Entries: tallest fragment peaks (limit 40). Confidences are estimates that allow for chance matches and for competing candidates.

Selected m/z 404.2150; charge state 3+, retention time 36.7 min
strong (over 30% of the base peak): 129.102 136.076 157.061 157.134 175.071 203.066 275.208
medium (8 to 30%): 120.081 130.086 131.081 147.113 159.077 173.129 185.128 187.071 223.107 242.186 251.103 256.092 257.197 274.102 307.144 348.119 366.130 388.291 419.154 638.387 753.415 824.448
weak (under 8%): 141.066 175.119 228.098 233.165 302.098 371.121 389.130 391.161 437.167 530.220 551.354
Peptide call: ALSDADSYIKK
Confidence: secure
Formula: C53H87N13O19
Theoretical neutral mass: 1209.6241 Da
Precursor error: -0.8 ppm
Matched intensity: 59%
Cleavages seen: 8 of 10
Species: Treponema denticola
Precursor neutral mass: 1209.623 Da
Annotated peaks: 129.102 = y1-H2O | 130.086 = y1-NH3 | 136.076 = Y immonium | 147.113 = y1 | 157.134 = a2 | 185.128 = b2 | 256.092 = internal-SDA-H2O | 257.197 = y2-H2O | 274.102 = internal-SDA | 275.208 = y2 | 302.098 = internal-DAD | 348.119 = internal-DSY-H2O | 366.130 = internal-DSY | 388.291 = y3 | 389.130 = internal-SDAD | 437.167 = internal-ADSY | 551.354 = y4 | 638.387 = y5 | 753.415 = y6 | 824.448 = y7

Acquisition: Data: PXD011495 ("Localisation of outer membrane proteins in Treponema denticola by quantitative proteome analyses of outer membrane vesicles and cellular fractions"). Species of origin: Treponema denticola ATCC 35405. Conditions of this sample: strain: ATCC 35405. The sample was digested using trypsin. Instrument used: Q Exactive.